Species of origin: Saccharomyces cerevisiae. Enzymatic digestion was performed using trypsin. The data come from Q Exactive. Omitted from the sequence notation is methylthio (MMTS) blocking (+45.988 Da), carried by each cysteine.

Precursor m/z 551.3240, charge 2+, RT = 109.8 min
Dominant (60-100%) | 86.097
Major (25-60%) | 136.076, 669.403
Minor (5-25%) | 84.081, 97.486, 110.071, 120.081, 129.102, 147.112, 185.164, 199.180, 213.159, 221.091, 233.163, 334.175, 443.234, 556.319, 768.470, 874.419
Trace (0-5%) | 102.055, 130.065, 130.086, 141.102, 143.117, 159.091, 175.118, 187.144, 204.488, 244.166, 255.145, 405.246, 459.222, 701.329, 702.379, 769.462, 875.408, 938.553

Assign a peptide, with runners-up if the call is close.
YGLVILGNPR
Reliability: high, 99%

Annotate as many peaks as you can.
{"Imm-L/I": 86.097, "Imm-Y": 136.076, "y1": 175.118, "int LV-CO": 185.164, "int LV": 213.159, "b2": 221.091, "y2-NH3": 255.145, "b3": 334.175, "y4": 443.234, "y5": 556.319, "y6": 669.403, "y7": 768.470}

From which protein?
ATP-dependent helicase NAM7 (NAM7, P30771), residues 804 to 813.

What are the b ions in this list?
b2 and b3.

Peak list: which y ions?
y1, y4, y5, y6 and y7.